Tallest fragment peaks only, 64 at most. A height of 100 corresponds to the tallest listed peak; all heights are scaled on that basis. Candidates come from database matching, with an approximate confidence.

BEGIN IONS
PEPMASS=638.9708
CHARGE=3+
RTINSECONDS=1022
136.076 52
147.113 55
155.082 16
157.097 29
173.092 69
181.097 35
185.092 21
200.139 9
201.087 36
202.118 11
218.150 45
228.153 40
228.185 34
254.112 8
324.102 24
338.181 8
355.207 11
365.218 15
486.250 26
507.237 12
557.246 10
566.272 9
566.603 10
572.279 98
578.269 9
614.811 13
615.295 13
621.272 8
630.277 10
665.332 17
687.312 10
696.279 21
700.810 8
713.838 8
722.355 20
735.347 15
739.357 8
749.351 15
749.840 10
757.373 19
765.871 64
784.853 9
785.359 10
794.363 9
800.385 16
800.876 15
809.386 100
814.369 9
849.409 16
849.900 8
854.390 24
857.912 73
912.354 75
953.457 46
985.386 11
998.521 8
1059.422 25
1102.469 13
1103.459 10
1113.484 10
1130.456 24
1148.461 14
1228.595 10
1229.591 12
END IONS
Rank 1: AEPSSNTTEQIRDMHAK
Match probability: 0.99
Formula: C77H127N25O30S | Monoisotopic mass: 1913.8901 Da | Precursor error: +0.2 ppm | Matched intensity: 52% | Bonds covered: 13 of 16 | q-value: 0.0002 | Source protein: Superoxide dismutase [Cu-Zn] (SOD3, A0A9L0SUY6) | Position in protein: 77-93 | Observed mass: 1913.891 Da | Stretches of unproven order: T8-E9, Q10-I11, R12-D13
Annotation: y1 = 147.11; y2 = 218.15; y3 = 355.21; y4 = 486.25; y6 = 757.37; y8 = 998.52; y10 2+ = 614.81; y11 2+ = 665.33; y12 2+ = 722.36; y13 2+ = 765.87; y14 2+ = 809.39; y15 2+ = 857.91; y15 3+ = 572.28; y16 3+ = 615.30; b2 = 201.09; y2-H2O = 200.14; y3-NH3 = 338.18; y12-NH3 2+ = 713.84; y14-H2O 2+ = 800.39; y14-NH3 2+ = 800.88; a2 = 173.09; internal PS-CO = 157.10; internal PS = 185.09

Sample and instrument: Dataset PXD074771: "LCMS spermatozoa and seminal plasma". Organism of origin: Equus caballus. Ejaculates separated into seminal plasma and sperm pellet; proteins digested and analysed by Vanquish nanoLC with Orbitrap Exploris 240 in DDA mode; Sequest HT search against horse UniProt proteome, 1% FDR. Sample details: material: seminal plasma. Digestion of the proteins employed trypsin. MS/MS fragmentation: HCD.